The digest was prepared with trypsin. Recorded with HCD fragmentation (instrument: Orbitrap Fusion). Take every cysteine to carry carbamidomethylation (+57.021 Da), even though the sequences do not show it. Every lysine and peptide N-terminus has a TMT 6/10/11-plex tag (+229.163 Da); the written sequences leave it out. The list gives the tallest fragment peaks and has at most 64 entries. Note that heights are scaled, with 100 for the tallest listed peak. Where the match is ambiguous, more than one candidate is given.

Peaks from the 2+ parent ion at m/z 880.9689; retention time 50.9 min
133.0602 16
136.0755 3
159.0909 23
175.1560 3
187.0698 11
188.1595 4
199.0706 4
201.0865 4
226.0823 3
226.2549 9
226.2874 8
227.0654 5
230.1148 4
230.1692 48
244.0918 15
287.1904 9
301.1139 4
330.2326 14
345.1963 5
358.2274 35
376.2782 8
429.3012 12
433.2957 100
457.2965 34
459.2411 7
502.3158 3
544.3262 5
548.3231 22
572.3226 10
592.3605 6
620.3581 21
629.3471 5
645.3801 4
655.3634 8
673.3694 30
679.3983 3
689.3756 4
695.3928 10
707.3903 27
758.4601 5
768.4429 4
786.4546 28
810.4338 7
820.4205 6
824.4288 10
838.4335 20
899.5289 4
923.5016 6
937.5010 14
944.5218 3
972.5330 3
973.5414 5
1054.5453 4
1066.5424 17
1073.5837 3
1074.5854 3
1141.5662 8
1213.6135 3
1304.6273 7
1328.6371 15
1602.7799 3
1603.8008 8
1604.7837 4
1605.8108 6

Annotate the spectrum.
y1 376.2782 | y2 433.2957 | y3 548.3231 | y4 695.3928 | y5 824.4288 | y6 923.5016 | y7 1054.5453 | y8 1141.5662 | y9 1304.6273 | b1 287.1904 | b2 358.2274 | b3 457.2965 | b4 620.3581 | b5 707.3903 | b6 838.4335 | b7 937.5010 | b8 1066.5424 | b9 1213.6135 | b10 1328.6371 | b5-H2O 689.3756 | b6-H2O 820.4205 | a2 330.2326 | a3 429.3012 | a4 592.3605 | a5 679.3983 | a6 810.4338 | Y immonium 136.0755 | whole tag 230.1692

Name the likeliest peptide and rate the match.
GAVYSMVEFN(+0.98)GK
Probability correct: 0.99

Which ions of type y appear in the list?
y1, y2, y3, y4, y5, y6, y7, y8 and y9.

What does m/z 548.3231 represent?
m/z 548.3231 is y3: the last 3 residues (NGK), charge 1+.

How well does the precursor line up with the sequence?
The expected m/z is 880.9683, making the error +0.7 ppm.

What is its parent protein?
DNA damage-binding protein 1 (DDB1, Q16531), residues 868 to 879.